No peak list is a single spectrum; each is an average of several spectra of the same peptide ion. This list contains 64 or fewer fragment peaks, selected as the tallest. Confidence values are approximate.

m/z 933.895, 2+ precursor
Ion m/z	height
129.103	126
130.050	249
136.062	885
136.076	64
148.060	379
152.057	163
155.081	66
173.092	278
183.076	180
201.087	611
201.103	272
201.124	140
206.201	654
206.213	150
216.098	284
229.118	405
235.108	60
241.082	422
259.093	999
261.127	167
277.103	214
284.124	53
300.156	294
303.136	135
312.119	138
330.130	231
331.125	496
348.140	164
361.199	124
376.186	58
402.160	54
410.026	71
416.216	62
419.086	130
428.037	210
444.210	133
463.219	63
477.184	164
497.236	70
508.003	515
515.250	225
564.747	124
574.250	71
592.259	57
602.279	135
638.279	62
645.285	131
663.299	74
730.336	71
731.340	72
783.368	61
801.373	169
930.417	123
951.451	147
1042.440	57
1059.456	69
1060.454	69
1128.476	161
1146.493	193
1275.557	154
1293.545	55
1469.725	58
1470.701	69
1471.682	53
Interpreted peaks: 444.21 = b5 | 515.25 = b6 | 602.28 = b7 | 730.34 = b8 | 801.37 = b9 | 930.42 = b10 | 1059.46 = b11 | 1146.49 = b12 | 497.24 = b6-H2O | 783.37 = b9-H2O | 1042.44 = b11-NH3 | 1128.48 = b12-H2O | 216.10 = a3 | 416.22 = a5 | 1060.45 = b11 isotope
Candidate: N(+0.98)AGISASQAEESAAN(+0.98)ADTSA
ID confidence: probable
Formula: C72H115N21O37 | Intensity explained: 15%

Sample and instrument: Taxonomy: Escherichia coli. MS/MS fragmentation: HCD.